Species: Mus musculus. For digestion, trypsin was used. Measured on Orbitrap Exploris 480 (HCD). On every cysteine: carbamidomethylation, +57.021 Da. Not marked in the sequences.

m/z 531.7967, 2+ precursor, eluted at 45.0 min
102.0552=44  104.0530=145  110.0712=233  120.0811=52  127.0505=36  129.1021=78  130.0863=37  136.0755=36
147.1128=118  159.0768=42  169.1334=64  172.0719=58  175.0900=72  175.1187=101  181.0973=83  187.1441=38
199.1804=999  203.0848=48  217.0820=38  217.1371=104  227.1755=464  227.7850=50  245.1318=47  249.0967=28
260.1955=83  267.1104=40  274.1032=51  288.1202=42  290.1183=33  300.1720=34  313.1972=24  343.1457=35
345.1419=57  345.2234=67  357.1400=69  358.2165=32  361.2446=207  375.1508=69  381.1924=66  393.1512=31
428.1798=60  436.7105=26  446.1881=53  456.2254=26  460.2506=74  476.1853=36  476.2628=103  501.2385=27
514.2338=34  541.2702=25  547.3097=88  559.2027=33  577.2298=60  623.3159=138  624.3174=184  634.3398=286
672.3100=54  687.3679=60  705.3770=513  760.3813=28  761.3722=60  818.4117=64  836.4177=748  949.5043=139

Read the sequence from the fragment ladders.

Precursor: m/z 531.7967; charge: 2+; neutral mass: 1061.579 Da.

The y ladder begins at 19.018 (water plus a proton) and is read from the C-terminus:
y1 147.1128: +128.0950 = K
y2 260.1955: +113.0827 = L/I
y3 361.2446: +101.0491 = T
y(n) 547.3097: +186.0651 = a gap, perhaps W, or A + D, or E + G
y(n) 634.3398: +87.0301 = S
y(n) 705.3770: +71.0372 = A
y(n) 836.4177: +131.0407 = M
y(n) 949.5043: +113.0866 = L/I
Remaining mass between the last y ion and MH+: 113.08 = L/I

Take a proton (1.007) as the start and read the b series from the N-terminus:
b2 227.1755: +226.1682 = a mass that would fit L/I + L/I
b3 358.2165: +131.0410 = M

From these steps alone: LLMAS(186.0651 Da)TLK. L = Leu or Ile.

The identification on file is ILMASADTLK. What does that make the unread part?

186.0651 = AD (calculated 186.064)
Its calculated mass is 1061.579 Da, and the precursor gives 1061.579.

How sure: high, 99%
Identified fragments: 199.1804 [a2]; 836.4177 [y8]; 705.3770 [y7]; 227.1755 [b2]; 634.3398 [y6]; 361.2446 [y3]; 104.0530 [imm. M]; 949.5043 [y9]; 147.1128 [y1]; 217.1371 [internal LM-28]; 547.3097 [y5]; 260.1955 [y2]; 129.1021 [y1-18]; 175.0900 [internal MA-28]; 375.1508 [internal SADT]; 818.4117 [y8-18]; 687.3679 [y7-18]; 345.1419 [internal ASAD]; 274.1032 [internal SAD]; 203.0848 [internal MA]; 245.1318 [internal LM]; 288.1202 [internal ADT]; 159.0768 [internal AS]; 217.0820 [internal DT]; 130.0863 [y1-17]; 290.1183 [internal MAS]; 358.2165 [b3]